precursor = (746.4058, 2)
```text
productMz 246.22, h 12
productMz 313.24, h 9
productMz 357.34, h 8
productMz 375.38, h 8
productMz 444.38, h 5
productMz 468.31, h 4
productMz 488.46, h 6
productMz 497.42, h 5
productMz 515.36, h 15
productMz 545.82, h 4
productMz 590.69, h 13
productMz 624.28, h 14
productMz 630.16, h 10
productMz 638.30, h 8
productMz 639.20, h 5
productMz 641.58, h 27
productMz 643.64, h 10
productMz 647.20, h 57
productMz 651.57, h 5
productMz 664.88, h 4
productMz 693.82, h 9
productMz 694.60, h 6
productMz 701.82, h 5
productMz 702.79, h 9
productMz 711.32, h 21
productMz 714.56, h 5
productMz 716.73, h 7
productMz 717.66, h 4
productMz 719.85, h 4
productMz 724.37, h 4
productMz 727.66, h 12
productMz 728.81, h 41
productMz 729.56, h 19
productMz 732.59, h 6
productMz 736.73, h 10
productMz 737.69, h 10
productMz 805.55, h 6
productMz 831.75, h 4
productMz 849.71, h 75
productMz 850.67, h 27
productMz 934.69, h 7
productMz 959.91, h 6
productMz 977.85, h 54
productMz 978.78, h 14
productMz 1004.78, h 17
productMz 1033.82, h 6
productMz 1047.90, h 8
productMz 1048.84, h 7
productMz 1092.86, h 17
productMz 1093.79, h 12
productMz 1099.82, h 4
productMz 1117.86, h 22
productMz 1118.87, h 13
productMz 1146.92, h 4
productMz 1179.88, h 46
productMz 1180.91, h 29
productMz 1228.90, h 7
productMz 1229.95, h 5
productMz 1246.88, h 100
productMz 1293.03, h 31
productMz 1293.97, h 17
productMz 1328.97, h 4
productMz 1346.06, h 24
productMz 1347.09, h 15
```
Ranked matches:
- AQLSDKPTYIEVK, 0.99
Formula: C67H110N16O22 | Mass error: -0.7 ppm | Explained intensity: 72% | Backbone bonds with an ion: 11 of 12 | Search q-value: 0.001 | Protein: Transketolase (tkt, A0AAE2EHI4) | Residues: 232-244 | Order not fixed by the main ion series: P7-T8
Peaks accounted for: 375.38 -> y3; 488.46 -> y4; 651.57 -> y5; 849.71 -> y7; 977.85 -> y8; 1092.86 -> y9; 1179.88 -> y10; 590.69 -> y10(2+); 1293.03 -> y11; 647.20 -> y11(2+); 711.32 -> y12(2+); 515.36 -> b5; 643.64 -> b6; 1004.78 -> b9; 1117.86 -> b10; 1246.88 -> b11; 624.28 -> b11(2+); 1346.06 -> b12; 831.75 -> y7-H2O; 959.91 -> y8-H2O; 638.30 -> y11-H2O(2+); 497.42 -> b5-H2O; 1099.82 -> b10-H2O; 1228.90 -> b11-H2O; 1328.97 -> b12-NH3; 737.69 -> p-H2O(2+); 850.67 -> y7 M+1; 978.78 -> y8 M+1; 1093.79 -> y9 M+1; 1118.87 -> b10 M+1; 1180.91 -> y10 M+1; 1293.97 -> y11 M+1; 1347.09 -> b12 M+1

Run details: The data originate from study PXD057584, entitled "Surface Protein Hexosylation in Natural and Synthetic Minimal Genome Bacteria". The study's record names Mycoplasmoides genitalium G37 and Mycoplasma mycoides subsp. capri str. GM12. Conditions of this sample: strain: JCVI-Syn3A; material: membrane-enriched cell fraction; genotype: synthetic minimal genome; medium: SP4 medium with 3 mg/mL maltose; time: stationary phase; extract: trypsin/Lys-C digest, C18 cleanup. Proteins were cut into peptides with trypsin. Instrument | LTQ Orbitrap Velos Pro. Low-resolution MS/MS; allow 0.5 m/z on fragment masses.